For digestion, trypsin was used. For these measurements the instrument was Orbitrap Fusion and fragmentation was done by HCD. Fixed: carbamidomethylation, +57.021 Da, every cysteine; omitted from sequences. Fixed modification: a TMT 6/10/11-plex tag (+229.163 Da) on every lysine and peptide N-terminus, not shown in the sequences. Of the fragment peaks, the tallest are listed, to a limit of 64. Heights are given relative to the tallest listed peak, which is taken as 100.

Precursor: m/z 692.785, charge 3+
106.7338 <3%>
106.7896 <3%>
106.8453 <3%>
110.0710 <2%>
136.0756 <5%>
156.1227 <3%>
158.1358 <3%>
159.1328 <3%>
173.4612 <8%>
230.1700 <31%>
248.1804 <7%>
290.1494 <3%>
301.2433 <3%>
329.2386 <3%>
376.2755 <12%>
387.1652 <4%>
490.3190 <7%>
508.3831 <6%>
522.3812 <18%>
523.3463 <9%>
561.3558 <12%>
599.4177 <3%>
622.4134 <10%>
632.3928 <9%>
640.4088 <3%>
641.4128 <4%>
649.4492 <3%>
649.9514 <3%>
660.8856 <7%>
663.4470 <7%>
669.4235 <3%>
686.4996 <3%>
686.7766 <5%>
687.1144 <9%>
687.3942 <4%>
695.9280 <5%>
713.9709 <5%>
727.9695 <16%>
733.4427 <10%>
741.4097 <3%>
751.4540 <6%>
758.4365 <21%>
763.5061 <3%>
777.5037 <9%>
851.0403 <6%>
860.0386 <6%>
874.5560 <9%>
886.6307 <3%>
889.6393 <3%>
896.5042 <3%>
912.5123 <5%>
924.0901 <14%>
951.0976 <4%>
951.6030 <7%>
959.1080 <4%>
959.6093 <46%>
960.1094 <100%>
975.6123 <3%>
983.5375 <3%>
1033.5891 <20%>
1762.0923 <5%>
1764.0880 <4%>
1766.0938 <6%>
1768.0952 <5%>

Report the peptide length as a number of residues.
Residue count: 10.

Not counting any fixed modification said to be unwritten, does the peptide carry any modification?
No reportable modification.

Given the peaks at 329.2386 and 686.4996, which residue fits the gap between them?
The gap equals 357.2610 and corresponds to lysine (K) with a TMT 6/10/11-plex tag, which has a residue mass of 357.2579.

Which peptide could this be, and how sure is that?
VKKPGQEVFK
P(correct): 0.99

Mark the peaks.
* 230.1700 = cleaved tag
* 301.2433 = a1
* 329.2386 = b1
* 376.2755 = y1
* 522.3812 = b3^2
* 523.3463 = y2
* 599.4177 = b5^2
* 622.4134 = y3
* 663.4470 = b6^2
* 686.4996 = b2
* 686.7766 = p-H2O^3
* 687.1144 = p-NH3^3
* 695.9280 = y8^2
* 727.9695 = b7^2
* 733.4427 = y4-H2O
* 751.4540 = y4
* 777.5037 = b8^2
* 851.0403 = b9^2
* 874.5560 = y9^2
* 1033.5891 = y7

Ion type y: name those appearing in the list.
y1, y2, y3, y4, y7, y8 and y9.

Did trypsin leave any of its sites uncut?
missed=1; after K2.

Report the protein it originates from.
EF-hand domain-containing family member C2 (EFHC2, Q5JST6), residues 487 to 496.